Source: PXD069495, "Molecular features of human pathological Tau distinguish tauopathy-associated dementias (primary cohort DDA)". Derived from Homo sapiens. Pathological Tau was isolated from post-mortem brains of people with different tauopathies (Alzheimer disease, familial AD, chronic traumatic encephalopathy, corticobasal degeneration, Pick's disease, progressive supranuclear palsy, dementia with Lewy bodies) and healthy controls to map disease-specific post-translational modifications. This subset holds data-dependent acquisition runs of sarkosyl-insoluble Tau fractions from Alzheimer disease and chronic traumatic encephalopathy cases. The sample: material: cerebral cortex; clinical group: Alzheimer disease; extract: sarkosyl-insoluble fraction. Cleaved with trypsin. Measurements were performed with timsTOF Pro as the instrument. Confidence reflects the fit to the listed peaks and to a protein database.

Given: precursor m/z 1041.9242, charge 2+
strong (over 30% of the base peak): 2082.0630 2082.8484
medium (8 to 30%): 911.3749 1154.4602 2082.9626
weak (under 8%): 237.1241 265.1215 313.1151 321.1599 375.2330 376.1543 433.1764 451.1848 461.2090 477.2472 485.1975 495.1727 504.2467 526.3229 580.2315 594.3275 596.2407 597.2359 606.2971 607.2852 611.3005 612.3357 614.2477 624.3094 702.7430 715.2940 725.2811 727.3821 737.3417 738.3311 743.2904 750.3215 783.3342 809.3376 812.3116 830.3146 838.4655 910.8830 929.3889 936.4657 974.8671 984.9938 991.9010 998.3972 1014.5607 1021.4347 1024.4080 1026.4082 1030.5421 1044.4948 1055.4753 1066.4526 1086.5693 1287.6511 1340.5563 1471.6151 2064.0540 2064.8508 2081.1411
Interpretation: TYADYESVNEC[+71.0371]MEGVC[+71.0371]K
Conf.: high, 99%
Mods: propionamide on C11 and propionamide on C16; Explained intensity: 38%; Bonds covered: 11 of 16; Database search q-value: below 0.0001; Observed mass: 2081.834 Da
Peak identities:
237.1241  a2
265.1215  b2
321.1599  y2
433.1764  b4-H2O
451.1848  b4
477.2472  y4
495.1727  int DYES
596.2407  b5-H2O
606.2971  y5
614.2477  b5
715.2940  a6
725.2811  b6-H2O
737.3417  y6
743.2904  b6
812.3116  b7-H2O
830.3146  b7
911.3749  y7
929.3889  b8
1026.4082  b9-NH3
1154.4602  y9
1340.5563  y11
2082.8484  p